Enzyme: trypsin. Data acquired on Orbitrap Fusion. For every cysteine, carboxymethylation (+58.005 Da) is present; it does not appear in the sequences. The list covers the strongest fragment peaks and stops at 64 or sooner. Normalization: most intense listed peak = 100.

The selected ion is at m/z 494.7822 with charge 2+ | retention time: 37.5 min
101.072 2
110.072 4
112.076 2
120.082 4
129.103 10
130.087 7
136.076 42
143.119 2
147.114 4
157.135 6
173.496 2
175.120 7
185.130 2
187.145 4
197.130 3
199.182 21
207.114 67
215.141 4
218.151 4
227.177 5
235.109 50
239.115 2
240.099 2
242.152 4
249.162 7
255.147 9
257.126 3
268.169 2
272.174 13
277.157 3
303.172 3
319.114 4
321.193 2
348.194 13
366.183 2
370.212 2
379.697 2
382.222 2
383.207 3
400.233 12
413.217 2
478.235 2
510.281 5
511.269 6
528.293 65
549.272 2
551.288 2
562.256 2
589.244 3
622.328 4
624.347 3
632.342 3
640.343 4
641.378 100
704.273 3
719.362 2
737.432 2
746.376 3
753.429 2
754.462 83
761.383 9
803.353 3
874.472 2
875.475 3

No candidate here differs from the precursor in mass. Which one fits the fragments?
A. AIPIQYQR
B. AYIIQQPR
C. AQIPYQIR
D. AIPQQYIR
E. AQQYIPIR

Option: B; peptide: AYIIQQPR. Series b and y, matched ions: 3 for A, 9 for B, 1 for C, 2 for D and 1 for E.

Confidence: 99%
Fragment ions: 101.072 is imm. Q, 136.076 is imm. Y, 175.120 is y1, 199.182 is int(II-CO), 207.114 is a2, 227.177 is int(II), 235.109 is b2, 242.152 is int(IQ), 249.162 is int(YI-CO), 255.147 is y2-NH3, 257.126 is int(QQ), 272.174 is y2, 277.157 is int(YI), 321.193 is y5++, 348.194 is b3, 370.212 is int(IQQ), 382.222 is y3-H2O, 383.207 is y3-NH3, 400.233 is y3, 510.281 is y4-H2O, 511.269 is y4-NH3, 528.293 is y4, 624.347 is y5-NH3, 641.378 is y5, 737.432 is y6-NH3, 754.462 is y6